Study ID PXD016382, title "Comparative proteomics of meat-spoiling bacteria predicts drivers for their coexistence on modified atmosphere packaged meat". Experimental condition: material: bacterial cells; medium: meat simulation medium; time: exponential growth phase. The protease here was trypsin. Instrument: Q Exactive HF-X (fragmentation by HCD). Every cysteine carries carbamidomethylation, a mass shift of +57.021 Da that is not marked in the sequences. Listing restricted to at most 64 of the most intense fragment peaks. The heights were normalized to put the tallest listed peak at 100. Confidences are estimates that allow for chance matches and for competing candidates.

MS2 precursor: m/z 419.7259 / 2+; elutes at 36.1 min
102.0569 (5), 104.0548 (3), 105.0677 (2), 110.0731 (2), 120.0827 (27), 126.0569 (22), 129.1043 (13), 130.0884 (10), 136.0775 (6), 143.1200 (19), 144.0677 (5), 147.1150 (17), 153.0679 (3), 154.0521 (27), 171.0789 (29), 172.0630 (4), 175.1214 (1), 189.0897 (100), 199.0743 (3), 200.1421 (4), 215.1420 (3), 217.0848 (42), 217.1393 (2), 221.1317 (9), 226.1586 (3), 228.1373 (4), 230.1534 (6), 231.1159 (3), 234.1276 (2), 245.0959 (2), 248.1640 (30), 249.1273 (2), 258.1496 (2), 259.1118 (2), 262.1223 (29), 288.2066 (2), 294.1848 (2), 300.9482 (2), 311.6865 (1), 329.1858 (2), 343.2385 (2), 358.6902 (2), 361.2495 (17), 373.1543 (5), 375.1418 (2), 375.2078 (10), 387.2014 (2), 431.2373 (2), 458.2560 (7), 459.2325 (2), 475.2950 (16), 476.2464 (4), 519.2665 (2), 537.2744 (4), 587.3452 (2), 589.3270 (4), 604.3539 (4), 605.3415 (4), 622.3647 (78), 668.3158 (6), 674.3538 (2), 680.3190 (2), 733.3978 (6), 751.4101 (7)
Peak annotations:
  147.1150 y1 +K
  248.1640 y2 +T
  361.2495 y3 +L
  475.2950 y4 +N
  622.3647 y5 +F
  311.6865 y5++
  751.4101 y6 +E
  217.0848 b2 +SE
  129.1043 y1-H2O
  130.0884 y1-NH3
  230.1534 y2-H2O
  343.2385 y3-H2O
  604.3539 y5-H2O
  605.3415 y5-NH3
  733.3978 y6-H2O
  199.0743 b2-H2O
  189.0897 a2
  200.1421 internal NL-CO
  215.1420 internal LT
  228.1373 internal NL
  234.1276 internal FN-CO
  262.1223 internal FN
  329.1858 internal NLT
  375.2078 internal FNL
  102.0569 imm E
  120.0827 imm F
Match: SEFNLTK
P(correct): 0.99
Mods: none
Molecular formula: C37H59N9O13
Monoisotopic mass: 837.4232 Da
Error: +16.7 ppm
Intensity explained: 69%
Order not shown by the fragments: none